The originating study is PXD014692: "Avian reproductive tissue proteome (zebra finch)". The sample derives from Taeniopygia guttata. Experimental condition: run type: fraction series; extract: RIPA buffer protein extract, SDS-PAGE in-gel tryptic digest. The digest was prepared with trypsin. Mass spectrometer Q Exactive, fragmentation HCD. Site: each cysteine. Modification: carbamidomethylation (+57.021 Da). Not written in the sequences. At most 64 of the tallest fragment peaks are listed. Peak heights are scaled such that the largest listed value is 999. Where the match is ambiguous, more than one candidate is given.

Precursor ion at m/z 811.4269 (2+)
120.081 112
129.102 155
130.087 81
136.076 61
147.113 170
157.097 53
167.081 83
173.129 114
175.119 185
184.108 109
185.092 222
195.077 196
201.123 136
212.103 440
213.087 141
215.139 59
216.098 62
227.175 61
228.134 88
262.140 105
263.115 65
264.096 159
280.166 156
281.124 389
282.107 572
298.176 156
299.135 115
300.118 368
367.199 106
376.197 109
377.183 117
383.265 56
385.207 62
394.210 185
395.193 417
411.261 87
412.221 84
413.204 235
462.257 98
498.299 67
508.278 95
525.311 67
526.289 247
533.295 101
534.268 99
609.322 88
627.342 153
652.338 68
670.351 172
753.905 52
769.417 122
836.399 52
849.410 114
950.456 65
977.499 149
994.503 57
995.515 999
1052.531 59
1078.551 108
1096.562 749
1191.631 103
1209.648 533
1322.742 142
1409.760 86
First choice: N(+0.98)PSLLTPEVHASLDK (very likely)
PTMs: deamidation on N1 | Elemental formula: C71H116N18O25 | Calculated monoisotopic mass: 1620.8359 Da | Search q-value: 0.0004
Identified fragments: y1-H2O 129.102, y1-NH3 130.087, y1 147.113, internal-SL-CO 173.129, a2 185.092, b2-H2O 195.077, internal-SL 201.123, b2 213.087, internal-LT 215.139, internal-LL 227.175, y2 262.140, internal-PSL-H2O 280.166, b3-H2O 282.107, internal-PSL 298.176, b3 300.118, y7^2 385.207, b4-H2O 395.193, internal-PSLL 411.261, b4 413.204, y4 462.257, b5-H2O 508.278, b5 526.289, y5 533.295, internal-PEVHA 534.268, b6-H2O 609.322, b6 627.342, y6-H2O 652.338, y6 670.351, y14^2 753.905, y7 769.417, b8-NH3 836.399, y9-H2O 977.499, y9 995.515, y10-H2O 1078.551, y10 1096.562, y11-H2O 1191.631, y11 1209.648, y12 1322.742, y13 1409.760